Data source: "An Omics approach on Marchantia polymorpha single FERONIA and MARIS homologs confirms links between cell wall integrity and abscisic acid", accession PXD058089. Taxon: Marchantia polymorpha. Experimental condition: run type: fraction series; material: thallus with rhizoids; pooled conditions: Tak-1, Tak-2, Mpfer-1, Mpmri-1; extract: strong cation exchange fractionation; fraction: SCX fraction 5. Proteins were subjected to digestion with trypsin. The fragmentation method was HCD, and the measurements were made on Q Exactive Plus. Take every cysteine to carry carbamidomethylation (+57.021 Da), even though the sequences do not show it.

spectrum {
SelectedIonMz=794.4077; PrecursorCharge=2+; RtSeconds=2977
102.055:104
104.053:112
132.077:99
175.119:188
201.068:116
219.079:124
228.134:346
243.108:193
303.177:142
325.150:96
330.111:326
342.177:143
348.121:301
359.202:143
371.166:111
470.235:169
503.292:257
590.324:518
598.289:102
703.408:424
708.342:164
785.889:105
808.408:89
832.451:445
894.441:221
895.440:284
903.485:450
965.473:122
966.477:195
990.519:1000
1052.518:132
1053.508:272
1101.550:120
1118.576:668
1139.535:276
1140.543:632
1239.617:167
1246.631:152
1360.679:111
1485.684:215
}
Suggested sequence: LNNQQSAELSSLQR (confidence 99%)
Mods: none
Molecular formula: C64H110N22O25
Monoisotopic mass: 1586.8012 Da
Mass error: -0.3 ppm
Share of listed intensity explained: 59%
Cleavages seen: 11 of 13
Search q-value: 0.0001
Measured neutral mass: 1586.801 Da
Assigned peaks:
immonium E: 102.055
y1: 175.119
b2: 228.134
internal NQ: 243.108
y2: 303.177
b3-NH3: 325.150
b3: 342.177
internal NQQ: 371.166
b4: 470.235
y4: 503.292
y5: 590.324
b5: 598.289
y6: 703.408
prec-NH3^2: 785.889
y7: 832.451
y8: 903.485
y9: 990.519
y10-NH3: 1101.550
y10: 1118.576
y11: 1246.631
y12: 1360.679
Looks chimeric with: MSEVSSASVNQSGFR, 2+, precursor 793.37. Ions: b2 219.079, b3 348.121, y6 708.342, y8 894.441, y9 965.473, y11 1139.535